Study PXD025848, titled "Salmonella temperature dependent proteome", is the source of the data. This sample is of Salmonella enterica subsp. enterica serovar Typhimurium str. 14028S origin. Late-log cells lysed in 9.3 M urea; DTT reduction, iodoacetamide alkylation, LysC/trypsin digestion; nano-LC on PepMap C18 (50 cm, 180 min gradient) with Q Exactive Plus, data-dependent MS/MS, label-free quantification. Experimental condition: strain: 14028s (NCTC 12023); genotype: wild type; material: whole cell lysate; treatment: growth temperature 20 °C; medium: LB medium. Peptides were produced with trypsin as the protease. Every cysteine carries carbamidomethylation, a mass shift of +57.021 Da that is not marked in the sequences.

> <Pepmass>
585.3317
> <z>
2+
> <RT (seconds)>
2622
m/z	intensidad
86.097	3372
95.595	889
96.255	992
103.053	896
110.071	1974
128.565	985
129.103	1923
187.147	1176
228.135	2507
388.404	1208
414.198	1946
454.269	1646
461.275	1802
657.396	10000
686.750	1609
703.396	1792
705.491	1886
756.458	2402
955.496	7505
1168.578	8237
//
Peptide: ADLNVPVKEGK (90%)
Elemental formula: C51H88N14O17; Monoisotopic mass: 1168.6452 Da; Explained intensity: 42%; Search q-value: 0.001; Observed mass: 1168.649 Da; Order not shown by the fragments: A1-N4, P6-V7, K8-K11
Identified fragments:
461.275,y_4
657.396,y_6
756.458,y_7
414.198,b_4
129.103,y_1-H2O
454.269,internal-PVKE
86.097,imm(L/I)